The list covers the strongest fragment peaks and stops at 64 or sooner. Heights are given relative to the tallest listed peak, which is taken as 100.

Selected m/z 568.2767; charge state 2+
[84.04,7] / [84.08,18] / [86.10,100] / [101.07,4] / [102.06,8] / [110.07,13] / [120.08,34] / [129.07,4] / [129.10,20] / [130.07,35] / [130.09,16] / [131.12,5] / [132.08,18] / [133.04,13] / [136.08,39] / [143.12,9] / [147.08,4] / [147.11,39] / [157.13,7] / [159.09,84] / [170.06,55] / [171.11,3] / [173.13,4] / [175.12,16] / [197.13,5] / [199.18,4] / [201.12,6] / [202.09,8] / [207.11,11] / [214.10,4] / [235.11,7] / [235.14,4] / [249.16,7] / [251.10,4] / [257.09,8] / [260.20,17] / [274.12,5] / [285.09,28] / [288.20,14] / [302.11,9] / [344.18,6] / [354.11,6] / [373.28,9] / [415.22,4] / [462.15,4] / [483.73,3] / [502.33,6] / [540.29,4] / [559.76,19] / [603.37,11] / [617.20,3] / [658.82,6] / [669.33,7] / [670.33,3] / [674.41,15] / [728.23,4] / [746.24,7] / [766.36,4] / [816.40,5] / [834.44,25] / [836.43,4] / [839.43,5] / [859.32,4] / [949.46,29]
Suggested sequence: WDC[+57.0215]ATELLK, secure, 99%
Chemical formula: C50H78N12O16S | Precursor mass error: +0.8 ppm | Cleavages seen: 8 of 8 | Protein's organism: Homo sapiens | Measured neutral mass: 1134.539 Da | Residues whose order the peaks leave open: none
Peaks accounted for: 147.11 is y1, 260.20 is y2, 373.28 is y3, 502.33 is y4, 603.37 is y5, 674.41 is y6, 834.44 is y7, 949.46 is y8, 302.11 is b2, 129.10 is y1-H2O, 130.09 is y1-NH3, 274.12 is a2, 559.76 is prec-NH3++, 344.18 is internal TEL, 415.22 is internal ATEL, 84.04 is Imm-E-H2O, 84.08 is Imm-K-NH3, 86.10 is Imm-L/I, 102.06 is Imm-E, 133.04 is Imm-C(cam), 159.09 is Imm-W

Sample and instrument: Sample: Homo sapiens. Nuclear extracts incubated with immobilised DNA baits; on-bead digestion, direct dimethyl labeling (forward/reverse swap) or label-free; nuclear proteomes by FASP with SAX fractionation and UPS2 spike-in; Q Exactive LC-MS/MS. The sample: material: peripheral blood mononuclear cell nuclear extract; treatment: none (nuclear proteome); extract: nuclear extract, FASP digest; method: label-free, SAX fractionation; fraction: SAX pH 6. How were the ions fragmented? By HCD.